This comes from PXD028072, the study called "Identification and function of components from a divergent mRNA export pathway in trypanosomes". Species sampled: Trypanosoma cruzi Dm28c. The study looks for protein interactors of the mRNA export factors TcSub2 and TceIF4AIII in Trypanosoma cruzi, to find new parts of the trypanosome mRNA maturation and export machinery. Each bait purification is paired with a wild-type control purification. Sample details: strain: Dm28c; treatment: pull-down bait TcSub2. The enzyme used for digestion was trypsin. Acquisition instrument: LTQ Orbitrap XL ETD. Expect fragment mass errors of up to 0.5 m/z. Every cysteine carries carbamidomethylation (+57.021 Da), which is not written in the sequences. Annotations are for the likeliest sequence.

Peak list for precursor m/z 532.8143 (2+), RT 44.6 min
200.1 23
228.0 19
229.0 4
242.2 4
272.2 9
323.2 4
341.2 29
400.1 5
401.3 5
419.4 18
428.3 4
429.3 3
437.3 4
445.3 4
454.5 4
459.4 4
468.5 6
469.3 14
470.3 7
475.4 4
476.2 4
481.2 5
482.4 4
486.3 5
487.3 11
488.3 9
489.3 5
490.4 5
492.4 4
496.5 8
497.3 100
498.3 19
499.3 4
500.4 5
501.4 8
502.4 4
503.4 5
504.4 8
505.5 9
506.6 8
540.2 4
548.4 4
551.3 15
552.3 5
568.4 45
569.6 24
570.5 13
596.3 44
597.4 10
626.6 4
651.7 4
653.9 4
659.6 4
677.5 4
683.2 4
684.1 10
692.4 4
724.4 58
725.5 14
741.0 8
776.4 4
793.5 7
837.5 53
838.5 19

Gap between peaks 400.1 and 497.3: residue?
Gap of 97.2 observed, consistent with residue mass 97.1 for proline (P).

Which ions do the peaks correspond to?
a2 at 200.1, b2 at 228.0, y2 at 272.2, b3-H2O at 323.2, b3 at 341.2, y3 at 400.1, y7++ at 419.4, b4 at 469.3, y4 at 497.3, y4 iso1 at 498.3, b5-NH3 at 551.3, b5-NH3 iso1 at 552.3, b5 at 568.4, y5 at 596.3, y5 iso1 at 597.4, y6 at 724.4, y6 iso1 at 725.5, b7-NH3 at 776.4, b7 at 793.5, y7 at 837.5, y7 iso1 at 838.5

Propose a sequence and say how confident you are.
NILQVPQPR, 0.99

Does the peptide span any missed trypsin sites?
Missed cleavages: none.

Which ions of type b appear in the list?
b2, b3, b4, b5 and b7.

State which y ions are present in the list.
y2, y3, y4, y5, y6 and y7.

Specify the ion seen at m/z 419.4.
Identity of m/z 419.4: y7++ - the last 7 residues (LQVPQPR), charge 2+.